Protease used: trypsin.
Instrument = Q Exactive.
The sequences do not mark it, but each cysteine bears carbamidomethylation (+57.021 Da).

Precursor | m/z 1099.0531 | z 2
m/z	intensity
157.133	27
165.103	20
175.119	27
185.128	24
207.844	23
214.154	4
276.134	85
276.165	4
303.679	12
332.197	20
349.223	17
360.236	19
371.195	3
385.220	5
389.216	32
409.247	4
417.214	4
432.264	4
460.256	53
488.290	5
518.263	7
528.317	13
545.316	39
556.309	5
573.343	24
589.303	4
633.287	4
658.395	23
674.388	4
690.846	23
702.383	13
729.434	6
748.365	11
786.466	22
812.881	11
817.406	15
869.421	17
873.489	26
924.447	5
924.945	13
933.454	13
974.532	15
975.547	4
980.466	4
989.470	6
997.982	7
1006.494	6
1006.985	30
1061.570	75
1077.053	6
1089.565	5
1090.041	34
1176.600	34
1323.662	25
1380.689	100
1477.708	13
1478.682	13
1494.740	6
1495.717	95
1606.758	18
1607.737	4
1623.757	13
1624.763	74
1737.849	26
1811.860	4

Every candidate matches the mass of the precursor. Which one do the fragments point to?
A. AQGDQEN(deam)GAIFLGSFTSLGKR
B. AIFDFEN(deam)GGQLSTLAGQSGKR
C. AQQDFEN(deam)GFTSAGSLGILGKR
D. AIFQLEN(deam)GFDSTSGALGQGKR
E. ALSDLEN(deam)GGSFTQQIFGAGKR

D; AIFQLEN(deam)GFDSTSGALGQGKR. Matched b and y ions: 2 for A, 7 for B, 2 for C, 28 for D and 5 for E.

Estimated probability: 0.99
Peaks accounted for:
175.12: y1
360.24: y3
488.29: y4
545.32: y5
658.40: y6
729.43: y7
786.47: y8
873.49: y9
974.53: y10
1061.57: y11
1176.60: y12
1323.66: y13
1380.69: y14
690.85: y14++
1495.72: y15
748.37: y15++
1624.76: y16
812.88: y16++
1737.85: y17
869.42: y17++
933.45: y18++
1006.99: y19++
185.13: b2
332.20: b3
460.26: b4
573.34: b5
702.38: b6
817.41: b7
1477.71: y15-H2O
1478.68: y15-NH3
1606.76: y16-H2O
1607.74: y16-NH3
924.45: y18-H2O++
924.95: y18-NH3++
997.98: y19-H2O++
556.31: b5-NH3
157.13: a2
432.26: a4
674.39: a6
1090.04: parent-H2O++
276.13: internal FQ
371.20: internal QLE
389.22: internal IFQ
518.26: internal FQLE